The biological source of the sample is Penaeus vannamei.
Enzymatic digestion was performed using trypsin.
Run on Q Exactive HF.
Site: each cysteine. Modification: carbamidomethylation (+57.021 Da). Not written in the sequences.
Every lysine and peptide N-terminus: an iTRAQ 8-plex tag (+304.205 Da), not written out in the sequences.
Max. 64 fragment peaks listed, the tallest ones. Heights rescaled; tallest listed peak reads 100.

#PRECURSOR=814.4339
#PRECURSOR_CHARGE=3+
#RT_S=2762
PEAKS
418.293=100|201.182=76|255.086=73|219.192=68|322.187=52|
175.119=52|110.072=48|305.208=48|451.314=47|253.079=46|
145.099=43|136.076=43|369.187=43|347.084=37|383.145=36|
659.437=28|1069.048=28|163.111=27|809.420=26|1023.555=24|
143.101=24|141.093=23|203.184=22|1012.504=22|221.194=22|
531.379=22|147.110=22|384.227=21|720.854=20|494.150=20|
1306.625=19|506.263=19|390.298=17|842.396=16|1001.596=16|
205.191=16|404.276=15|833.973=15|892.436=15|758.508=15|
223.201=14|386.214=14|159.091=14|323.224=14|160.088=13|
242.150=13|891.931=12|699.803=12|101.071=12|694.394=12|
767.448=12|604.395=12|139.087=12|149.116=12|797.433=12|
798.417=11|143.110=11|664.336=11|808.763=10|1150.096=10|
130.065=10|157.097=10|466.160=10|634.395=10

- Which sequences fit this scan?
  ILQVAGDLSNDEDCKR
P(correct): 99%

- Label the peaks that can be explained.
  175.12: y(1)
767.45: y(3)
384.23: y(3)^2+
506.26: y(5)^2+
720.85: y(9)^2+
842.40: y(12)^2+
891.93: y(13)^2+
1012.50: y(15)^2+
418.29: b(1)
531.38: b(2)
659.44: b(3)
758.51: b(4)
1001.60: b(7)
390.30: a(1)
808.76: p-NH3^3+
101.07: imm. Q
892.44: y(13)^2+ isotope

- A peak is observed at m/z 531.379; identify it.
  m/z 531.379 represents b(2), namely the first 2 residues (IL), charge 1+.